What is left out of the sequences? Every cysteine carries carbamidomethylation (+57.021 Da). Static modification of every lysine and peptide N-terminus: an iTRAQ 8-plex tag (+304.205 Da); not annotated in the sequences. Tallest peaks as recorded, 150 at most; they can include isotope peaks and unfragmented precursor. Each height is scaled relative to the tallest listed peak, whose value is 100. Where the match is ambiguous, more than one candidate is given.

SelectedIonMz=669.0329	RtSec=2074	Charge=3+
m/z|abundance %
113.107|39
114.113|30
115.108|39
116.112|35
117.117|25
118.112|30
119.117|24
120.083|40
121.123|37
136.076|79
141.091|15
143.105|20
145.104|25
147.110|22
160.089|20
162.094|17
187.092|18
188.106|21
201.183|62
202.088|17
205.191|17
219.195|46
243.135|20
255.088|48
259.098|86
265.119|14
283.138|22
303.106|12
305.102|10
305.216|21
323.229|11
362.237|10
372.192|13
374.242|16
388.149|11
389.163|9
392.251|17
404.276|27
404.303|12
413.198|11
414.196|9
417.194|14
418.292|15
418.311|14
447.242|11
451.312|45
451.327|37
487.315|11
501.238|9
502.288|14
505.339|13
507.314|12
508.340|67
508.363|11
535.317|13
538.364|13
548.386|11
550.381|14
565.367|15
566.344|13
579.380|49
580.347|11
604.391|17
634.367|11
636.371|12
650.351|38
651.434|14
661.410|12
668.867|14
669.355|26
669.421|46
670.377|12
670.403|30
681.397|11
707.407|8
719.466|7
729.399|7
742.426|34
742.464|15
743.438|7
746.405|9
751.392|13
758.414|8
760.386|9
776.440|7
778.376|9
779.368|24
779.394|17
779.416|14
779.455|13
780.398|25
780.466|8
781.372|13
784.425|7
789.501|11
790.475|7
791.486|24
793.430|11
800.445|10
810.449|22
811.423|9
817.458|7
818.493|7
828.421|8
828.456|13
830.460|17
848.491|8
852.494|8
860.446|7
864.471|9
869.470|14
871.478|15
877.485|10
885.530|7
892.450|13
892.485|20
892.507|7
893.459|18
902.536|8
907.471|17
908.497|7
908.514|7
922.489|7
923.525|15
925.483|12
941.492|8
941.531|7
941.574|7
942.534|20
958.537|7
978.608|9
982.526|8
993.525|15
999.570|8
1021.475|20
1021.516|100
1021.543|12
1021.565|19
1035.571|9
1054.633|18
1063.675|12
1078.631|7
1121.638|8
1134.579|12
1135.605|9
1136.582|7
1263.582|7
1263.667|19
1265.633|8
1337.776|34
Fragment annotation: 113.107 -> reporter ion | 114.113 -> reporter ion | 115.108 -> reporter ion | 116.112 -> reporter ion | 117.117 -> reporter ion | 118.112 -> reporter ion | 119.117 -> reporter ion | 121.123 -> reporter ion | 136.076 -> imm Y | 404.276 -> b(1) | 451.312 -> y(1) | 508.340 -> y(2) | 535.317 -> b(2) | 579.380 -> y(3) | 650.351 -> b(3) | 742.426 -> y(4) | 751.392 -> a(4) | 779.394 -> b(4) | 871.478 -> y(5) | 892.485 -> b(5) | 993.525 -> a(6) | 1021.516 -> b(6) | 1263.667 -> b(8)
Sequences that fit:
* VMDEIEIEYAGK [near certain, 99%]
Precursor mass error: +3.5 ppm

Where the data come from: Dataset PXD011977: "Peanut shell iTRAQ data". The sample originates from Arachis hypogaea. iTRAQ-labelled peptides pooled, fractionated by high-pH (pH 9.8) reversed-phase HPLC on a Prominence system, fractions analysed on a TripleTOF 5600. Recorded for this sample: run type: fraction series; material: shell; extract: high-pH reversed-phase peptide fraction; itraq channels: mixed treatment conditions. Protease for the digest: trypsin. MS/MS acquired on TripleTOF 5600.